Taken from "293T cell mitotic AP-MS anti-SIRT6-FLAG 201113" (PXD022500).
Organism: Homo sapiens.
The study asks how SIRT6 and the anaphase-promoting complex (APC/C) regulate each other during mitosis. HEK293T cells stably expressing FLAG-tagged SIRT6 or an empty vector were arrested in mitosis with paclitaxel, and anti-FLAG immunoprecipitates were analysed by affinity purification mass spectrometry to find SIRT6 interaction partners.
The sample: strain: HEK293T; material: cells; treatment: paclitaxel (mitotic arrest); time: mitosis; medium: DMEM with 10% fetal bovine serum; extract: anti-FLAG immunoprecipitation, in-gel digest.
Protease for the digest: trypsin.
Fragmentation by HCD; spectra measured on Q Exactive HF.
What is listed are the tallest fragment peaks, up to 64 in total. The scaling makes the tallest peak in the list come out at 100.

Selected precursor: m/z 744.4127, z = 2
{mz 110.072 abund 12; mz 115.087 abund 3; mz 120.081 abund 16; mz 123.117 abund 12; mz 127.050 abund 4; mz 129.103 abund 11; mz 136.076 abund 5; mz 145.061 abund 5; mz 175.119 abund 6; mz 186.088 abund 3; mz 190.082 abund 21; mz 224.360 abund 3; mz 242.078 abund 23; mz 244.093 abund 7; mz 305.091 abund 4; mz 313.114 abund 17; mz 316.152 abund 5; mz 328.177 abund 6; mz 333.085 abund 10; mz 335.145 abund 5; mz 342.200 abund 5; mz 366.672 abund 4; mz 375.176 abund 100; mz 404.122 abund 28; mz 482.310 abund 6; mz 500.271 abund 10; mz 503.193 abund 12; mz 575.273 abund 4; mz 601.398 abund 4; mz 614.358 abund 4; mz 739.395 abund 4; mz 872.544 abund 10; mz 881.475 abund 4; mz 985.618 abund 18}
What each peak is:
601.398: y5
872.544: y8
985.618: y9
333.085: b2
404.122: b3
503.193: b4
129.103: y1-H2O
145.061: a1
305.091: a2
342.200: internal-IID
Candidate sequences:
  [+57.0215]-DC[+57.0215]AVLSAIIDLIK (very weak, 35%)
  something unlisted (moderate, 65%)
Precursor neutral mass: 1486.811 Da